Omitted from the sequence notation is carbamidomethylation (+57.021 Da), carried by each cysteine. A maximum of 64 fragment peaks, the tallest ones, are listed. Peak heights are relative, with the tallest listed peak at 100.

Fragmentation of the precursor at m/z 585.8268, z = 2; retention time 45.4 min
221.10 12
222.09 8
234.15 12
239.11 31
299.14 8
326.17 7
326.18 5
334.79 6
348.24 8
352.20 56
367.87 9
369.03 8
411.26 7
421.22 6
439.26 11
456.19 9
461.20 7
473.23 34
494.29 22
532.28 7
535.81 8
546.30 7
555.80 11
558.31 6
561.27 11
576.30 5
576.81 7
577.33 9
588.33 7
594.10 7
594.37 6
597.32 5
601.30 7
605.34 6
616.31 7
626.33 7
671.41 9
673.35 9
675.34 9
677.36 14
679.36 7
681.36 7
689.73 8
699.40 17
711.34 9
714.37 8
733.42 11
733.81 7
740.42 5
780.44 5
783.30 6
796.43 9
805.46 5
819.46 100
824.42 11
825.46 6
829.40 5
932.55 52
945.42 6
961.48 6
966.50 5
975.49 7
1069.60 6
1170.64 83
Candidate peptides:
* THLPDFIISK, probability 99%
Elemental formula: C55H87N13O15 | Calculated mass: 1169.6445 Da | Bond coverage: 6 of 9 | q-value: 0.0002 | Source protein: E3 ubiquitin-protein ligase listerin (LTN1, F1MTS8) | Protein positions: 908-917 | Organism: Bos taurus | Measured neutral mass: 1169.639 Da | Residues the ladder does not order: P4-F6, S9-K10
Interpreted peaks:
221.10 12 b2-H2O
222.09 8 unassigned
234.15 12 y2
239.11 31 b2
299.14 8 unassigned
326.17 7 int LPD
326.18 5 unassigned
334.79 6 unassigned
348.24 8 unassigned
352.20 56 b3
367.87 9 unassigned
369.03 8 unassigned
411.26 7 unassigned
421.22 6 unassigned
439.26 11 unassigned
456.19 9 unassigned
461.20 7 unassigned
473.23 34 int LPDF
494.29 22 unassigned
532.28 7 unassigned
535.81 8 unassigned
546.30 7 unassigned
555.80 11 unassigned
558.31 6 unassigned
561.27 11 unassigned
576.30 5 unassigned
576.81 7 unassigned
577.33 9 unassigned
588.33 7 unassigned
594.10 7 unassigned
594.37 6 unassigned
597.32 5 unassigned
601.30 7 unassigned
605.34 6 unassigned
616.31 7 unassigned
626.33 7 unassigned
671.41 9 unassigned
673.35 9 int PDFIIS
675.34 9 unassigned
677.36 14 unassigned
679.36 7 unassigned
681.36 7 unassigned
689.73 8 unassigned
699.40 17 unassigned
711.34 9 b6
714.37 8 unassigned
733.42 11 unassigned
733.81 7 unassigned
740.42 5 unassigned
780.44 5 unassigned
783.30 6 unassigned
796.43 9 a7
805.46 5 unassigned
819.46 100 y7
824.42 11 b7
825.46 6 unassigned
829.40 5 unassigned
932.55 52 y8
945.42 6 unassigned
961.48 6 unassigned
966.50 5 unassigned
975.49 7 unassigned
1069.60 6 y9
1170.64 83 parent

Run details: Organism(s): Bos taurus. Proteolysis: trypsin. Recorded on timsTOF Pro.